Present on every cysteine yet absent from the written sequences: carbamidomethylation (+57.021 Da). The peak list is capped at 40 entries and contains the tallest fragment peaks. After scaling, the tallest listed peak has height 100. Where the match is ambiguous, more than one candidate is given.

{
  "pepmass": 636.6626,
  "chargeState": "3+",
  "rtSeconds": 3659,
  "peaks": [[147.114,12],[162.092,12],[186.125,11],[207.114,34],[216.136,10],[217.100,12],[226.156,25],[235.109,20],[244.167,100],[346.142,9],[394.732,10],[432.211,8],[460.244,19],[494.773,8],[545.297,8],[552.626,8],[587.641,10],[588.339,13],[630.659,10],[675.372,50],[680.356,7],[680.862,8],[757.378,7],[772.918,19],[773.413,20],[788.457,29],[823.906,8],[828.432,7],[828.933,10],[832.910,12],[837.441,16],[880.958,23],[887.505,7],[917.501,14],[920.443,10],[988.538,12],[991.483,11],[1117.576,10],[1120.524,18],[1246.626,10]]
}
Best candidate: FSEGKLEEAELSKSEPK [99%]
Modifications: none
Share of listed intensity explained: 93%
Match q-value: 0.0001
Measured neutral mass: 1906.966 Da
Annotated peaks: 244.167 y2; 675.372 y6; 207.114 a2; 788.457 y7; 226.156 y2-H2O; 880.958 y16^2; 235.109 b2; 773.413 y14^2 isotope; 772.918 y14^2; 460.244 y4; 1120.524 b10; 837.441 y15^2; 917.501 y8; 588.339 y5; 217.100 b2-H2O; 988.538 y9; 832.910 b15^2; 147.114 y1; 186.125 internal-GK; 991.483 b9; 216.136 internal-SK; 1246.626 y11; 394.732 y7^2; 587.641 y16^3; 828.933 y15-NH3^2; 920.443 b8; 1117.576 y10; 630.659 p-H2O^3; 346.142 b3-H2O; 494.773 y9^2; 432.211 internal-SKSE; 823.906 b15-H2O^2; 680.862 y12^2 isotope; 680.356 y12^2; 828.432 y15-H2O^2

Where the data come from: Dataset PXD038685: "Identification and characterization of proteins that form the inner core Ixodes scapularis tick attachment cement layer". The study's record names Ixodes scapularis and Oryctolagus cuniculus. Sample details: extract: urea protein extract, trypsin digest. Proteins were cut into peptides with trypsin. Tandem mass spectra were obtained on Q Exactive HF.